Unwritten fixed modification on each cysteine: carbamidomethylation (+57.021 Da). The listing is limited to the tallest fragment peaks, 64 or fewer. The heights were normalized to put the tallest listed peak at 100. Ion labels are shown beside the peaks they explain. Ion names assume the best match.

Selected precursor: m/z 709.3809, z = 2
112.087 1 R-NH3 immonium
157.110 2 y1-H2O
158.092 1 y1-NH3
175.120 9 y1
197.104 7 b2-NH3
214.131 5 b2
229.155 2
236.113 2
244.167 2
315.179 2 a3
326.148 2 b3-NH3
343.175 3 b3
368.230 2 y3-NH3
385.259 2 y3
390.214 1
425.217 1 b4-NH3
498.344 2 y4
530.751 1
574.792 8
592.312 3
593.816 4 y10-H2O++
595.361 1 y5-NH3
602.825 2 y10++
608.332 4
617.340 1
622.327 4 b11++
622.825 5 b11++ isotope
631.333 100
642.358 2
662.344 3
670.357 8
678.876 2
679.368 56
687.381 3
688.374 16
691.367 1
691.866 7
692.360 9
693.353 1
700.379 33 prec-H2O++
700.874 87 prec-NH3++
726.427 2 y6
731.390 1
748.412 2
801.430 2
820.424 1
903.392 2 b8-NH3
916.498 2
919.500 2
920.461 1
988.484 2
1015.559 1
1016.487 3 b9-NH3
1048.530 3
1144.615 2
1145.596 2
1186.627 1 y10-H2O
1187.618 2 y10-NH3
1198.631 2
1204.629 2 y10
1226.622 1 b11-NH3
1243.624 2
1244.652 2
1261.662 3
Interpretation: GREVVENNLPLR, carrying a sodium ion in place of a proton (+21.982 Da) at an undetermined site - 90%
Source protein: B-cell lymphoma 6 protein (BCL6, P41182); Organism: Homo sapiens; Observed mass: 1416.747 Da

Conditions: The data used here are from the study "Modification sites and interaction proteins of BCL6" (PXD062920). The sample analysed here came from Homo sapiens. The study maps post-translational modification sites of the transcriptional repressor BCL6 and identifies its interacting proteins. BCL6 immunocomplexes were separated by gel, and the BCL6 band was excised and analysed by mass spectrometry. BCL6 immunoprecipitation, gel band excision, in-gel trypsin digestion; LC-MS/MS on Orbitrap Fusion Lumos. Recorded for this sample: material: BCL6 immunocomplex gel band; extract: BCL6 immunoprecipitation, in-gel trypsin digest; treatment: bait: BCL6. Proteins were proteolysed with trypsin. Instrument used: Orbitrap Fusion Lumos. Fragmentation used: HCD.